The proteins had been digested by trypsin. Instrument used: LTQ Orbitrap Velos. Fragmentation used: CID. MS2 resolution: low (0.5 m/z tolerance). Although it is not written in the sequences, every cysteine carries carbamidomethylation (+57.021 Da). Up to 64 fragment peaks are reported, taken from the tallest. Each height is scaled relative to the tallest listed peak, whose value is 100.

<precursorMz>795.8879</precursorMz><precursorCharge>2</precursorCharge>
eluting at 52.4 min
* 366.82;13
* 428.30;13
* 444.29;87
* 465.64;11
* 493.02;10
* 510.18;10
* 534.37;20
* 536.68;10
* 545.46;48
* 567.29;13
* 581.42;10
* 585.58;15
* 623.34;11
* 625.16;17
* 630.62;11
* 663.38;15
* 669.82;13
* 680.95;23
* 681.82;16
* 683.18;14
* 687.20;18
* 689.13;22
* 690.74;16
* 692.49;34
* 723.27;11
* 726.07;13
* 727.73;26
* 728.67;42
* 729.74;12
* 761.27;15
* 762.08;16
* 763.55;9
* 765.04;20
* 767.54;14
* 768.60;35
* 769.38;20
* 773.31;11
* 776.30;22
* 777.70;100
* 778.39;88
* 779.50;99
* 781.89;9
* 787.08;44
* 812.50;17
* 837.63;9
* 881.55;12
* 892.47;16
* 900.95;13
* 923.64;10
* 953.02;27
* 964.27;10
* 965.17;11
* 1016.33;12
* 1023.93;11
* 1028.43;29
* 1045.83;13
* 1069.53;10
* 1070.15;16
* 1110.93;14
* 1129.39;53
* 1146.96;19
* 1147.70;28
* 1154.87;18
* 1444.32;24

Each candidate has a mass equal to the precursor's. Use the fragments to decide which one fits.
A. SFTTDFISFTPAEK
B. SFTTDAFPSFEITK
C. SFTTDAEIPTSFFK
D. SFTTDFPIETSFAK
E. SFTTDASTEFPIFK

Candidate A, SFTTDFISFTPAEK. Matched b and y ions by option: 9 for A, 3 for B, 4 for C, 3 for D and 4 for E.

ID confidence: 99%
Fragment assignments: 444.29 (y4); 545.46 (y5); 692.49 (y6); 779.50 (y7); 892.47 (y8); 1154.87 (y10); 812.50 (b7); 1147.70 (b10); 534.37 (b5-H2O); 881.55 (b8-H2O); 787.08 (parent-H2O 2+)